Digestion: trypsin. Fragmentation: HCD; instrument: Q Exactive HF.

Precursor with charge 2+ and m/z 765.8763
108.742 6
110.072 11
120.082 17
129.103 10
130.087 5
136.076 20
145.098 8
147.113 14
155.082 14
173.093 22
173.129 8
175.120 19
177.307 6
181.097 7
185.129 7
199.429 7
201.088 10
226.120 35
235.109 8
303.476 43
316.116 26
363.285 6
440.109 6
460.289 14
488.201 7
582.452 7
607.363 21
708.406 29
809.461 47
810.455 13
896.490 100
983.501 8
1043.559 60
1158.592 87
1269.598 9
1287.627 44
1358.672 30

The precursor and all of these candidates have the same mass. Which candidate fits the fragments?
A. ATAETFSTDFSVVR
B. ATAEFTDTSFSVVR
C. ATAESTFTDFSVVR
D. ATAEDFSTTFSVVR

D - ATAEDFSTTFSVVR.

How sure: secure, 99%
Fragment matches: [(175.120, "y1 +R"), (460.289, "y4 +SVV"), (607.363, "y5 +F"), (708.406, "y6 +T"), (809.461, "y7 +T"), (896.490, "y8 +S"), (1043.559, "y9 +F"), (1158.592, "y10 +D"), (1287.627, "y11 +E"), (1358.672, "y12 +A"), (173.093, "b2 +AT"), (488.201, "b5 +AED"), (1269.598, "y11-H2O"), (155.082, "b2-H2O"), (226.120, "b3-H2O"), (145.098, "a2"), (201.088, "internal AE"), (235.109, "internal FS"), (316.116, "internal AED"), (120.082, "imm(F)")]